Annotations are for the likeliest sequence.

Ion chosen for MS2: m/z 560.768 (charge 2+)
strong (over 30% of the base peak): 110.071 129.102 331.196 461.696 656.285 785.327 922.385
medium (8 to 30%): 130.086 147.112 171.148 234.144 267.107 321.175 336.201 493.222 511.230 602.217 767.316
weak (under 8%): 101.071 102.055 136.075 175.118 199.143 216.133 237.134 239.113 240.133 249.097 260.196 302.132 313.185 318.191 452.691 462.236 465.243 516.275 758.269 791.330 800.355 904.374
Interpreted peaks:
mz,ion
147.112,y1
234.144,y2
321.175,y3
493.222,y5
656.285,y6
785.327,y7
922.385,y8
461.696,y8^2
511.230,y9^2
199.143,b2
336.201,b3
465.243,b4
800.355,b7
129.102,y1-H2O
130.086,y1-NH3
216.133,y2-H2O
767.316,y7-H2O
904.374,y8-H2O
452.691,y8-H2O^2
318.191,b3-H2O
171.148,a2
237.134,internal-VH
239.113,internal-HE-CO
249.097,internal-HE-H2O
267.107,internal-HE
102.055,imm(E)
110.071,imm(H)
136.075,imm(Y)
Call: VVHEYGDSSK, probability 0.99
Mods: none; Molecular formula: C48H73N13O18; Calculated monoisotopic mass: 1119.5197 Da; Explained intensity: 84%; Bond coverage: 8 of 9; From protein: Uncharacterized protein LOC116307088 (LOC116307088, A0A6P8J0U0); Residues: 35-44; Peptide ends: one end was not made by the enzyme

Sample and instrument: Sample organism: Actinia fragacea. Protein cleavage by trypsin. Instrument of acquisition: Q Exactive HF.